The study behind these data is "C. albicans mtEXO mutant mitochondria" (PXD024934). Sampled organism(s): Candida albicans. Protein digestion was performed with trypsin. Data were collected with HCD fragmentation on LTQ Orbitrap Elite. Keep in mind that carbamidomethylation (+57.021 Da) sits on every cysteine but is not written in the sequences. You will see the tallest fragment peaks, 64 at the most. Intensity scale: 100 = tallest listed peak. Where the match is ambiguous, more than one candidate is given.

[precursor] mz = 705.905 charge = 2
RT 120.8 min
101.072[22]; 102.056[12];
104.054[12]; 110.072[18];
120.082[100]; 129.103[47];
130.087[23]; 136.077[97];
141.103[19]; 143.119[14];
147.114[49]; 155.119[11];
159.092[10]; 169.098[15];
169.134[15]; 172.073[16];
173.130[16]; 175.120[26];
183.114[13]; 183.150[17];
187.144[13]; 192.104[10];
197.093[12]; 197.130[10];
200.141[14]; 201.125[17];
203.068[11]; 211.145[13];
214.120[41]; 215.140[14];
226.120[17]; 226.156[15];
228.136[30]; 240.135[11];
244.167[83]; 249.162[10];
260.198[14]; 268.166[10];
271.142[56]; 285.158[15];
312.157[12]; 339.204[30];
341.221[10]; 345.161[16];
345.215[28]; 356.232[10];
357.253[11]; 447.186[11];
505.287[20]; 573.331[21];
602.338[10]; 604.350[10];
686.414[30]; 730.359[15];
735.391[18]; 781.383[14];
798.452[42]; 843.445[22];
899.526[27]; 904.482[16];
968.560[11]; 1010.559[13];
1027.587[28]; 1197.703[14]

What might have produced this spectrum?
VNGLQNVLSELPK - 99%

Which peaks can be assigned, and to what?
101.072 [immonium Q]; 102.056 [immonium E]; 129.103 [y1-18]; 130.087 [y1-17]; 147.114 [y1]; 197.093 [b2-17]; 214.120 [b2]; 226.156 [y2-18]; 244.167 [y2]; 271.142 [b3]; 285.158 [internal NGL]; 357.253 [y3]; 505.287 [y9-18^2]; 573.331 [y5]; 686.414 [y6]; 899.526 [y8]; 1010.559 [y9-17]; 1027.587 [y9]; 1197.703 [y11]

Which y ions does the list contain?
y1, y2, y3, y5, y6, y8, y9 and y11.